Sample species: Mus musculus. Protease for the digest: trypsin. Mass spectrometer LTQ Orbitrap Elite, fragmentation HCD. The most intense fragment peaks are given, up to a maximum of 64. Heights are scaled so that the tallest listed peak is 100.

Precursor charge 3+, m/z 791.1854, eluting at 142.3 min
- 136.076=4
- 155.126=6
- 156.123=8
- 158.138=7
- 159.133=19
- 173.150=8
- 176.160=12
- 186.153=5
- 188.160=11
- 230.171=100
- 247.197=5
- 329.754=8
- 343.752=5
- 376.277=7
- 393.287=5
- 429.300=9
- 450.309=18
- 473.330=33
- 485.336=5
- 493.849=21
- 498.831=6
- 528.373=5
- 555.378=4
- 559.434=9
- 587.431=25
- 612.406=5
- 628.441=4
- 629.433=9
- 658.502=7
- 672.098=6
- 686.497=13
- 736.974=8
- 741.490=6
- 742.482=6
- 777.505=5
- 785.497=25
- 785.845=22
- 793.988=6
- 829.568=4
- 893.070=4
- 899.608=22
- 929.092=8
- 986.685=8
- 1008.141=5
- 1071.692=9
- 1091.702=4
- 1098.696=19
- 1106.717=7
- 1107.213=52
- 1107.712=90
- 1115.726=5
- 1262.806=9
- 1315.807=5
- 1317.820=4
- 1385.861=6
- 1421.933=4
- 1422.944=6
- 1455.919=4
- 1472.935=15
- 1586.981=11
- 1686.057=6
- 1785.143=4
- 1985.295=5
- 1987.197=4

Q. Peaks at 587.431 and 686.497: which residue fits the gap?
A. Gap 99.066: valine (V), residue mass 99.068.

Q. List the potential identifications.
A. [TMT6plex]-K[TMT6plex]VVNPLFEK[TMT6plex]RPK[TMT6plex]
Posterior probability: 0.99

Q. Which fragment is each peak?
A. y_1 = 376.277; y_2 = 473.330; y_3 = 629.433; y_4 = 986.685; y_4++ = 493.849; y_5 = 1115.726; y_6 = 1262.806; y_8 = 1472.935; y_8++ = 736.974; y_9 = 1586.981; y_9++ = 793.988; y_10 = 1686.057; y_11 = 1785.143; y_11++ = 893.070; b_1 = 587.431; b_2 = 686.497; b_2++ = 343.752; b_3++ = 393.287; b_4 = 899.608; b_4++ = 450.309; b_5++ = 498.831; b_6++ = 555.378; b_8 = 1385.861; y_3-NH3 = 612.406; y_4-NH3++ = 485.336; y_5-NH3 = 1098.696; y_8-NH3 = 1455.919; a_1 = 559.434; a_2 = 658.502; tag ion = 230.171

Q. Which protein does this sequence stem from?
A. Large ribosomal subunit protein eL8 (Rpl7a, P12970), residues 26 to 37.